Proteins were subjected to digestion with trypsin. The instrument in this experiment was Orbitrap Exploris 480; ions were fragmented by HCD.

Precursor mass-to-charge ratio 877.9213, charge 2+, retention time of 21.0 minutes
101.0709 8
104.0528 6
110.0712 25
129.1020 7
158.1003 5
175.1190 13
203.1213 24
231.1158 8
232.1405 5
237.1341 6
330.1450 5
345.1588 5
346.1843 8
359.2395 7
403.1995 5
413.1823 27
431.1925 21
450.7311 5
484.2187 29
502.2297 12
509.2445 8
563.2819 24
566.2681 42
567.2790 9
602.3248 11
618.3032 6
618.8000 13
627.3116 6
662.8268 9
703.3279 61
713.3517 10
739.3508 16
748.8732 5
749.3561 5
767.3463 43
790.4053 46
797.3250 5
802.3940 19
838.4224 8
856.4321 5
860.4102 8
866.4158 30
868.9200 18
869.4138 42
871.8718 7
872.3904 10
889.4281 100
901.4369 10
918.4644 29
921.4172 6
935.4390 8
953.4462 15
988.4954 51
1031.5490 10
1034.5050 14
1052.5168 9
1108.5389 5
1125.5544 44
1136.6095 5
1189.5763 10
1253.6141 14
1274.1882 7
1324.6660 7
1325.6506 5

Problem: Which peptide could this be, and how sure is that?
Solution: [Gln->pyro-Glu]-QFATAQHVSVHGYNGR
How sure: 0.99

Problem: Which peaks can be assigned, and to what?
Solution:
mz,ion
101.0709,Imm-Q
110.0712,Imm-H
175.1190,y1
231.1158,a2
232.1405,y2
237.1341,internal-HV
330.1450,b3
346.1843,y3
403.1995,a4
413.1823,b4-H2O
431.1925,b4
484.2187,b5-H2O
502.2297,b5
509.2445,y4
563.2819,y10^2
566.2681,y5
618.3032,y11-H2O^2
618.8000,y11-NH3^2
627.3116,y11^2
662.8268,y12^2
703.3279,y6
713.3517,y13^2
739.3508,a7
748.8732,y14^2
767.3463,b7
802.3940,y7
838.4224,a8
866.4158,b8
868.9200,prec-H2O^2
869.4138,prec-NH3^2
889.4281,y8
935.4390,b9-H2O
953.4462,b9
988.4954,y9
1034.5050,b10-H2O
1052.5168,b10
1108.5389,y10-NH3
1125.5544,y10
1189.5763,b11
1253.6141,y11
Further peaks fit a co-eluting peptide: MVNEGHEVGNHTWNHVYLSKVPREKAESQLQSTNEAIR, 5+, precursor 878.44. Ions: b3 345.1588, y3 359.2395, y5 602.3248, y7 790.4053, b7 797.3250, y8 918.4644, y9 1031.5490